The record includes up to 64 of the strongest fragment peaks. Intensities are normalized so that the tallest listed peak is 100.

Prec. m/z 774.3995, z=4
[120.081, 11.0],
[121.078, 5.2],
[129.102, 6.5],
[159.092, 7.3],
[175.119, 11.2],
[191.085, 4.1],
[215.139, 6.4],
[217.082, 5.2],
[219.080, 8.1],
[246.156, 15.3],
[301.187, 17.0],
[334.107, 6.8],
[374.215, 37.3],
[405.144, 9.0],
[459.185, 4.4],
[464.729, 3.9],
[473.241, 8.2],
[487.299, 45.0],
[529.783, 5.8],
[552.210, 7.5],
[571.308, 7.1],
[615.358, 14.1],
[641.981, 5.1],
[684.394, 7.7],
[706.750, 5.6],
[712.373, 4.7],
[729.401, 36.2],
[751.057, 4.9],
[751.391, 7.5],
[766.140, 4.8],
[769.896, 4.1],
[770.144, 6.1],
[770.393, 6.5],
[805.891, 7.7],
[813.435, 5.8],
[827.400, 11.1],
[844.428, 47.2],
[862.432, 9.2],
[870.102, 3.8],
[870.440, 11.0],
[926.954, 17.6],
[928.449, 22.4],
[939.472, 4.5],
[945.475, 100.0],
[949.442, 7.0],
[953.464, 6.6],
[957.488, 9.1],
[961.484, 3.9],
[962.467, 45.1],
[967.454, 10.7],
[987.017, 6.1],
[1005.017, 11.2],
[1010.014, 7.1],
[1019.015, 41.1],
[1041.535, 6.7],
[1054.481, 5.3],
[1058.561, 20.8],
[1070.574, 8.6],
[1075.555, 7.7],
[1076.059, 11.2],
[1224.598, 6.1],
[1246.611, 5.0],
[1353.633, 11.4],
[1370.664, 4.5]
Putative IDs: {"M[Oxidation]ADAFKTSVSGLEKELEALITDNQIQAR": 0.99}
Mods: oxidation on M1
Elemental formula: C132H220N36O47S
Error: +1.2 ppm
Bonds covered: 21 of 27
Protein's organism: Arabidopsis thaliana
Stretches of unproven order: M1-A2, K6-V9, G11-L12, K14-E15
What each peak is: 120.081 imm F | 175.119 y1 | 191.085 a2 | 215.139 IT internal | 217.082 TD internal | 219.080 b2 | 246.156 y2 | 334.107 b3 | 374.215 y3 | 405.144 b4 | 459.185 TDNQ internal | 464.729 y8-NH3^2+ | 473.241 y8^2+ | 487.299 y4 | 529.783 y9^2+ | 552.210 b5 | 615.358 y5 | 641.981 b18^3+ | 712.373 y6-NH3 | 729.401 y6 | 751.057 b21^3+ | 751.391 b21^3+ M+1 | 769.896 p-H2O^4+ | 770.144 p-NH3^4+ | 770.393 p-NH3^4+ M+1 | 805.891 b15^2+ | 844.428 y7 | 862.432 b16^2+ | 870.102 b24^3+ | 870.440 b24^3+ M+1 | 926.954 b17^2+ | 928.449 y8-NH3 | 939.472 a9 | 945.475 y8 | 949.442 b9-H2O | 953.464 b18-H2O^2+ | 962.467 b18^2+ | 967.454 b9 | 1010.014 b19-H2O^2+ | 1019.015 b19^2+ | 1041.535 y9-NH3 | 1054.481 b10 | 1058.561 y9 | 1075.555 b20^2+ | 1076.059 b20^2+ M+1 | 1224.598 b12 | 1353.633 b13

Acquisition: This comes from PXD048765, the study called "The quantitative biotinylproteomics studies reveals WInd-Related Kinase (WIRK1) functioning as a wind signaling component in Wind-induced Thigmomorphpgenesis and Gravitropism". Species: Arabidopsis thaliana. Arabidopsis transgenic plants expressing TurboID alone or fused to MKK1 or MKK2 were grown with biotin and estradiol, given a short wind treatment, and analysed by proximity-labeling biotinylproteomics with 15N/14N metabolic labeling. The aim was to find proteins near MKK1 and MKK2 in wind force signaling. The mass spectrometer was Orbitrap Fusion Lumos.